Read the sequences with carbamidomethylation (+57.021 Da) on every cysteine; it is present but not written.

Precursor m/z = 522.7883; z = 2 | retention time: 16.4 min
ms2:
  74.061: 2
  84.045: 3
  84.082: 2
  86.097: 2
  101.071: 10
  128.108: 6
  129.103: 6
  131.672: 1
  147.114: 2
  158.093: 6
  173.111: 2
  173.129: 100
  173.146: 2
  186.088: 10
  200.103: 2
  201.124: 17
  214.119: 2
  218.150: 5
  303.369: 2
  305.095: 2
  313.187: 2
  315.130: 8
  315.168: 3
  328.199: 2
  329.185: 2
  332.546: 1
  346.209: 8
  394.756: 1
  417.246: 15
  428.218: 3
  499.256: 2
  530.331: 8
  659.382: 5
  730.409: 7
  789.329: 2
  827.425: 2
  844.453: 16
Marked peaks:
ion	m/z
a1	74.061
E-H2O immonium	84.045
K-NH3 immonium	84.082
L/I immonium	86.097
Q immonium	101.071
y1-H2O	129.103
y1	147.114
int. NA-CO	158.093
a2	173.129
int. NA	186.088
int. AQ	200.103
b2	201.124
int. VN	214.119
y2	218.150
int. IAQ	313.187
int. NAE	315.130
b3	315.168
y3-H2O	328.199
y3-NH3	329.185
y3	346.209
y4	417.246
int. NAEI	428.218
y5	530.331
y7	730.409
b8	827.425
y8	844.453
Leading candidate: TVNAEIAQAK
How sure: very high
Mods: none; Chemical formula: C44H77N13O16; Calculated monoisotopic mass: 1043.5611 Da; Precursor error: +0.9 ppm; Matched intensity: 91%; Taxon: Sordaria macrospora; Order not shown by the fragments: T1-V2, A4-E5

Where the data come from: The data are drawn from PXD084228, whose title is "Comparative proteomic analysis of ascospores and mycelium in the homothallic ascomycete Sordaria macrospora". Sample species: Sordaria macrospora. Experimental condition: genotype: wild type; medium: SWG medium. Digestion was done with trypsin. MS instrument: Q Exactive HF | fragmentation: HCD.